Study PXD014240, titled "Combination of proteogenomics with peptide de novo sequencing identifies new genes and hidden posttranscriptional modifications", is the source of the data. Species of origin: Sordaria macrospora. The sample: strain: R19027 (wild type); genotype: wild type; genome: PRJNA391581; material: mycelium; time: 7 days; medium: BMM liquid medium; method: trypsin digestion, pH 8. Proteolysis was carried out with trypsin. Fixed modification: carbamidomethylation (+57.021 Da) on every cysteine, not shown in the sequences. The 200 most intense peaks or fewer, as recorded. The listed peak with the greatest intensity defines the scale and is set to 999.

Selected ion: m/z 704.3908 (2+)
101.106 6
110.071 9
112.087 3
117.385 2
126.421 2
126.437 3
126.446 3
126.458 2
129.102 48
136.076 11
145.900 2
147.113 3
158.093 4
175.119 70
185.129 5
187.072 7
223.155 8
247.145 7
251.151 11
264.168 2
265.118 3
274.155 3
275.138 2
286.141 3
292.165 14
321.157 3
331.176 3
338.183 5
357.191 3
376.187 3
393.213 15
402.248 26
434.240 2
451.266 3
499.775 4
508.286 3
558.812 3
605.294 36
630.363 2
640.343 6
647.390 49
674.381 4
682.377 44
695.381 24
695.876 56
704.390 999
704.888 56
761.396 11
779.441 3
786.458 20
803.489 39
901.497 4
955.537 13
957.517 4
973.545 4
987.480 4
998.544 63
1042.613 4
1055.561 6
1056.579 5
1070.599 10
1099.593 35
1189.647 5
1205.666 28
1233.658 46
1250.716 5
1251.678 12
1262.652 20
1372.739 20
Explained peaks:
- y1, 175.119
- y2, 338.183
- y3, 451.266
- y5, 647.390
- y6, 803.489
- y6++, 402.248
- y8++, 508.286
- y9++, 558.812
- y10++, 640.343
- b2, 292.165
- b3, 393.213
- b5, 605.294
- b6, 761.396
- b8, 957.517
- b9, 1070.599
- b10, 1233.658
- y1-NH3, 158.093
- y2-NH3, 321.157
- y3-NH3, 434.240
- y5-NH3, 630.363
- y6-NH3, 786.458
- y7-NH3, 901.497
- y8-NH3, 998.544
- y8-NH3++, 499.775
- y9-NH3, 1099.593
- y10-NH3, 1262.652
- b2-H2O, 274.155
- b2-NH3, 275.138
- b3-NH3, 376.187
- a1, 101.106
- a2, 264.168
- a10, 1205.666
- precursor-H2O++, 695.381
- precursor-NH3++, 695.876
- precursor++, 704.390
- int YT, 265.118
- imm(R-NH3), 112.087
- imm(Y), 136.076
- precursor++ isotope, 704.888
Proposed peptide: KYTPDRPVLYR [0.99]
Modified residues: none
Precursor error: +0.0 ppm
Bond coverage: 8 of 10
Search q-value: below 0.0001
Protein: Glycosyl transferase family 1 domain-containing protein (SMACR_05699, A0A8S8ZNX9)
Taxon: Sordaria macrospora
Neutral mass: 1406.767 Da